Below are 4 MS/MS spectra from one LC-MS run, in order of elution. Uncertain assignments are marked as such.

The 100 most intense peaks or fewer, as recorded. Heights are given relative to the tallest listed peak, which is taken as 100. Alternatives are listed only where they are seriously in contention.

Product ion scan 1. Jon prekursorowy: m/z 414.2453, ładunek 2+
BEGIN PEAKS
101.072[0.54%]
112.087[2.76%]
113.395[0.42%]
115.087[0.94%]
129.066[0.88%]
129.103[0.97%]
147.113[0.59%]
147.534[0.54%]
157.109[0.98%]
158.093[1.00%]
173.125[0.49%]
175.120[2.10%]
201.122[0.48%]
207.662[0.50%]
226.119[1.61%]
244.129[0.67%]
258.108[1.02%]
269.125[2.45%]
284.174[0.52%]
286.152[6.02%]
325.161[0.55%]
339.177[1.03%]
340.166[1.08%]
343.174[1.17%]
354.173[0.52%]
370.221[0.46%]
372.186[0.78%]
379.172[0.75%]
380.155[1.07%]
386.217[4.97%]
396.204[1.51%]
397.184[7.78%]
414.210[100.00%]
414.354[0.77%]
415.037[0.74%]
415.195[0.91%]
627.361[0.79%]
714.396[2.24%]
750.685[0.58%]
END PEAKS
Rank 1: ISTNKHK (0.75); else anything else (0.25)
Assignments: y1 147.11, y2 284.17, y5 627.36, y6 714.40, b2 201.12, y1-H2O 129.10

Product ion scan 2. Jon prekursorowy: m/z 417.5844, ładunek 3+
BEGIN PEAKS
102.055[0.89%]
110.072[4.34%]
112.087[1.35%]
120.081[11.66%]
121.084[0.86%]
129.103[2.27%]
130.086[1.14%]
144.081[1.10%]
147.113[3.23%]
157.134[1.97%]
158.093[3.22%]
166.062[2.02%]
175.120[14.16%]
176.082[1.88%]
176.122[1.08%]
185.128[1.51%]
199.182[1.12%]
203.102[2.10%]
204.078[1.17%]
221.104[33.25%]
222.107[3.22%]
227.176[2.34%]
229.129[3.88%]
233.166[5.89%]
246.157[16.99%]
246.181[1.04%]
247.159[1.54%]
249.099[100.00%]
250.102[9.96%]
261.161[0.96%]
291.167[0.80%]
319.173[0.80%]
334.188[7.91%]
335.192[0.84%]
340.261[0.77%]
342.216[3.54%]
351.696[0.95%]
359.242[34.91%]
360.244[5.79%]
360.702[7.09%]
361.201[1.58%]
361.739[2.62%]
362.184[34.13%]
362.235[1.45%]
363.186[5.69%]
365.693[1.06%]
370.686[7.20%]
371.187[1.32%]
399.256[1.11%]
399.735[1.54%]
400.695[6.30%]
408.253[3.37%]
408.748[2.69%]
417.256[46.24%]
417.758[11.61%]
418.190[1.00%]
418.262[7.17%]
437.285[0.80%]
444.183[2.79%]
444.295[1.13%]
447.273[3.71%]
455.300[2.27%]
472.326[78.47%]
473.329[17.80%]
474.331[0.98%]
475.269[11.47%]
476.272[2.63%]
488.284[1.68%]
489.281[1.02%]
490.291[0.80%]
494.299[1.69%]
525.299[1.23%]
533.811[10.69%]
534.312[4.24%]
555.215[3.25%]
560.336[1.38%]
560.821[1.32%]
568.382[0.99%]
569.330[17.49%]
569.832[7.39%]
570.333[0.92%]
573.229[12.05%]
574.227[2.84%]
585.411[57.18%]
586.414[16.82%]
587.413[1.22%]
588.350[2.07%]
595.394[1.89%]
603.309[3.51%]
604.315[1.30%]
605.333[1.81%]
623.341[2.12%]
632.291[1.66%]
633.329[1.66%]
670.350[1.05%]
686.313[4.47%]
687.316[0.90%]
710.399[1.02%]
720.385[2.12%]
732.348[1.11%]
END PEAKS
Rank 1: IASLRHEVGLR (0.70); else ALITRHAELAR (0.15); else anything else (0.15)
The fragments do not clearly separate these candidates.
Assignments (top candidate): y1 175.12, y4 444.30, y6 710.40, y8^2 490.29, y9^2 533.81, y10^2 569.33, b2 185.13, y1-NH3 158.09, y9-NH3^2 525.30, y10-NH3^2 560.82, a2 157.13, immonium E 102.06, immonium H 110.07, immonium R-NH3 112.09, y1 iso1 176.12, y9^2 iso1 534.31, y10^2 iso1 569.83, y10^2 iso2 570.33

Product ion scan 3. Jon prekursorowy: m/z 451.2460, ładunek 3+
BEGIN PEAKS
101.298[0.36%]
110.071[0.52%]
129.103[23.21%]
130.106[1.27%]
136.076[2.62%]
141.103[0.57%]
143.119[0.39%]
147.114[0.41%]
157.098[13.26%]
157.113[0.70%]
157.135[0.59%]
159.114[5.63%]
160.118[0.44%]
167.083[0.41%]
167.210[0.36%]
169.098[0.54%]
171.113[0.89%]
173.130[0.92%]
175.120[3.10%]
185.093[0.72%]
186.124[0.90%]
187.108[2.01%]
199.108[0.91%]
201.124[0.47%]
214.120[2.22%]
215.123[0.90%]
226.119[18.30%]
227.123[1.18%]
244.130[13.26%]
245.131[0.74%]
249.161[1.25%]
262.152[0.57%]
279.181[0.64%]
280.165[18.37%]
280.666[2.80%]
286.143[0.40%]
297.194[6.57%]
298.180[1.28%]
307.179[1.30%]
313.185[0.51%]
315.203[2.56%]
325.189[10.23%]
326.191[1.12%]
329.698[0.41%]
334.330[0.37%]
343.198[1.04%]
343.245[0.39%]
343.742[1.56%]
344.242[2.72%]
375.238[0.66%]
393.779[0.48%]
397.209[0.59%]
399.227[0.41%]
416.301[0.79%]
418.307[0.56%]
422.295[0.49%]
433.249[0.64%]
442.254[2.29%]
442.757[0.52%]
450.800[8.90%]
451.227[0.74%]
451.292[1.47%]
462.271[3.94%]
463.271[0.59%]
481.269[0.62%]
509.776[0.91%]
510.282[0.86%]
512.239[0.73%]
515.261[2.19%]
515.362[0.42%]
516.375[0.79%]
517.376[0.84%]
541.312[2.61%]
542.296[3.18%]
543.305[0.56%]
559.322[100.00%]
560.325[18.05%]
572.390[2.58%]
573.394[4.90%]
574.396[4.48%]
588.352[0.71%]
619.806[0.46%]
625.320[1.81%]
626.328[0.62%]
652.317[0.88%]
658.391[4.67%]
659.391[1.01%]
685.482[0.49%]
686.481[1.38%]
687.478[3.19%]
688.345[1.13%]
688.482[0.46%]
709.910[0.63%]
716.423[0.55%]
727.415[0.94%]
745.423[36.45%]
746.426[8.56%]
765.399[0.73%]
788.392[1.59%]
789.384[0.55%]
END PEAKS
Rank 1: LGYGPVLHPGEGR (0.30); else anything else (0.70)
Assignments: y1 175.12, y5 515.26, y6 652.32, y7 765.40, y9^2 481.27, y10^2 509.78, y12^2 619.81, b2 171.11, a2 143.12, immonium H 110.07, immonium Y 136.08, y10^2 iso1 510.28
Probable co-eluting peptide: GVSVPSISR (2+, m/z 451.26): b2 157.10, b3 244.13, y2 262.15, b4 343.20, y3 375.24, y5 559.32, y6 658.39, y7 745.42

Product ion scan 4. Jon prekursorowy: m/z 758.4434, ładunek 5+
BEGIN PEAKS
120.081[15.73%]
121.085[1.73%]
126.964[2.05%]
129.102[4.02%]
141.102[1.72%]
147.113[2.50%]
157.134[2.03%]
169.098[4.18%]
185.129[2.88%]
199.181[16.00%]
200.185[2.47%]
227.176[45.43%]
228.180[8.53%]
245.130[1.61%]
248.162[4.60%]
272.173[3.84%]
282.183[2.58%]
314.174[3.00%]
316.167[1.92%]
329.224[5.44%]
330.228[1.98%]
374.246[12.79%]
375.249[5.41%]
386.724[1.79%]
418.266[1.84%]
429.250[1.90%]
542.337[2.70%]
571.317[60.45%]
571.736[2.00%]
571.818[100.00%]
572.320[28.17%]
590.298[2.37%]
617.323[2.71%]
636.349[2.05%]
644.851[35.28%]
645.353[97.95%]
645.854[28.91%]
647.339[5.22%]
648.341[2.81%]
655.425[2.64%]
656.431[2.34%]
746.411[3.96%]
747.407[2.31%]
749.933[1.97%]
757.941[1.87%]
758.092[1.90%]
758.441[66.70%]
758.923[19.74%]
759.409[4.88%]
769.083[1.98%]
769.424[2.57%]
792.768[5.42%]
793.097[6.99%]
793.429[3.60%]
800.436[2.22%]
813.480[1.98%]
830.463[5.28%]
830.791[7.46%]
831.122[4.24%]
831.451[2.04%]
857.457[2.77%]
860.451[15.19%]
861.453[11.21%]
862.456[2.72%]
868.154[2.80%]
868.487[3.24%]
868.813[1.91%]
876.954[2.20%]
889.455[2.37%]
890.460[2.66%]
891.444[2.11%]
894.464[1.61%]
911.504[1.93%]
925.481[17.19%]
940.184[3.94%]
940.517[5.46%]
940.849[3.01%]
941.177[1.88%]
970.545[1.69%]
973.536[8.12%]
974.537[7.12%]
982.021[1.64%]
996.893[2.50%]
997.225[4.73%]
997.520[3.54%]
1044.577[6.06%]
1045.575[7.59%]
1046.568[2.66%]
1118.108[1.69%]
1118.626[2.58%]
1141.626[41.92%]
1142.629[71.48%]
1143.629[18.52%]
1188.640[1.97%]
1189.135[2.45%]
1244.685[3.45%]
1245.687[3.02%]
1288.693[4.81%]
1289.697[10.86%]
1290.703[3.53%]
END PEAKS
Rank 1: unknown
Part of the spectrum fits: LLFPAINVNDAVTK (2+, m/z 757.94): y1 147.11, b2 227.18, y2 248.16, b3 374.25, y4 418.27, b5 542.34, y6 647.34, y8 860.45, y9 973.54, y11 1141.63, y12 1288.69

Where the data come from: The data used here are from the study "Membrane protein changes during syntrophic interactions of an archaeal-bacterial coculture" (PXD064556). Organisms in this study: Nitratidesulfovibrio vulgaris str. Hildenborough and Methanococcus maripaludis S2. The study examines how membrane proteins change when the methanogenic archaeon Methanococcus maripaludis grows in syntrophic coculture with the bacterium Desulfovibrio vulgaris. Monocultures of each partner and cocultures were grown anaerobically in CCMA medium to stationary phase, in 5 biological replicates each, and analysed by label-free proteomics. Conditions of this sample: material: whole cells; medium: CCMA medium, anaerobic, 37 °C; time: stationary phase. The digesting enzyme was trypsin. The peptide ions were fragmented by HCD; the mass spectrometer was Orbitrap Exploris 480.